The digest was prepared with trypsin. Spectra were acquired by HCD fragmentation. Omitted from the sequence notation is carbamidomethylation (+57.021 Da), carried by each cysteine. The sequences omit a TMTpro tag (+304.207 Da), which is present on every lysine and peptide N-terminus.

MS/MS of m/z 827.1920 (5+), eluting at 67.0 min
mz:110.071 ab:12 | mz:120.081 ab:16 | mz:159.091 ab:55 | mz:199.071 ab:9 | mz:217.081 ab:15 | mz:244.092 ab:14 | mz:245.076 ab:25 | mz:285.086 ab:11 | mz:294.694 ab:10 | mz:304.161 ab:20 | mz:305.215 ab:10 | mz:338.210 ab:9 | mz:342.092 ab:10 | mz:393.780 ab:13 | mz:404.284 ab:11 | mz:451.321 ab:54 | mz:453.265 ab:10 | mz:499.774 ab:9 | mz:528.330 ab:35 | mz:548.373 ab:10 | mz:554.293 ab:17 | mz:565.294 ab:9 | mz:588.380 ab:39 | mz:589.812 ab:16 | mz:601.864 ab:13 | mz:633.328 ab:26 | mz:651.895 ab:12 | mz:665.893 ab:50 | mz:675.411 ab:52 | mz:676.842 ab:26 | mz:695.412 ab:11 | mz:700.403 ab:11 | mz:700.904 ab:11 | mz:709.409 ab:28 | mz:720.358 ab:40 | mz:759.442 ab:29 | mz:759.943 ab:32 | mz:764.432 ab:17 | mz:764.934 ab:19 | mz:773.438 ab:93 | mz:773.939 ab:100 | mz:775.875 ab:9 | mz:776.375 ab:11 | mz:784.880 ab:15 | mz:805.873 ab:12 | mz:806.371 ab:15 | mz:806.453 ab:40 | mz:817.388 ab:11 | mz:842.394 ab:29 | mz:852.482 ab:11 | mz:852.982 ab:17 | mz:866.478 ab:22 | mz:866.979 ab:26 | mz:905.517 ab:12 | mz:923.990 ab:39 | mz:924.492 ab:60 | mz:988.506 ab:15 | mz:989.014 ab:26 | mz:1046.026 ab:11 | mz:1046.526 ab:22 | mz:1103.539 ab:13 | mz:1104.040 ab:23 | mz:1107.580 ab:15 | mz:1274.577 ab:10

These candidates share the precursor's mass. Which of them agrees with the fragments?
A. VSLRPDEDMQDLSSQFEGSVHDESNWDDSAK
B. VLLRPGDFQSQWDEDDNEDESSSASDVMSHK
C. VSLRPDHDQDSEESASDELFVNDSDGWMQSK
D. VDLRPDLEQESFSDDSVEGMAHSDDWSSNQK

Answer: B

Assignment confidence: 0.99
Explained peaks:
| m/z | ion |
|---|---|
| 451.321 | y(1) |
| 588.380 | y(2) |
| 294.694 | y(2)^2+ |
| 675.411 | y(3) |
| 338.210 | y(3)^2+ |
| 806.453 | y(4) |
| 905.517 | y(5) |
| 453.265 | y(5)^2+ |
| 1107.580 | y(7) |
| 554.293 | y(7)^2+ |
| 589.812 | y(8)^2+ |
| 633.328 | y(9)^2+ |
| 676.842 | y(10)^2+ |
| 720.358 | y(11)^2+ |
| 784.880 | y(12)^2+ |
| 842.394 | y(13)^2+ |
| 404.284 | b(1) |
| 393.780 | b(4)^2+ |
| 528.330 | b(7)^2+ |
| 601.864 | b(8)^2+ |
| 665.893 | b(9)^2+ |
| 709.409 | b(10)^2+ |
| 773.438 | b(11)^2+ |
| 866.478 | b(12)^2+ |
| 923.990 | b(13)^2+ |
| 988.506 | b(14)^2+ |
| 1046.026 | b(15)^2+ |
| 1103.539 | b(16)^2+ |
| 775.875 | y(12)-H2O^2+ |
| 776.375 | y(12)-NH3^2+ |
| 700.403 | b(10)-H2O^2+ |
| 764.432 | b(11)-H2O^2+ |
| 199.071 | internal-ES-H2O |
| 217.081 | internal-ES |
| 244.092 | internal-NE |
| 245.076 | internal-DE |
| 110.071 | imm. H |
| 120.081 | imm. F |
| 159.091 | imm. W |
| 305.215 | intact tag |
| 700.904 | b(10)-H2O^2+ isotope |
| 764.934 | b(11)-H2O^2+ isotope |
| 773.939 | b(11)^2+ isotope |
| 866.979 | b(12)^2+ isotope |
| 924.492 | b(13)^2+ isotope |
| 989.014 | b(14)^2+ isotope |
| 1046.526 | b(15)^2+ isotope |
| 1104.040 | b(16)^2+ isotope |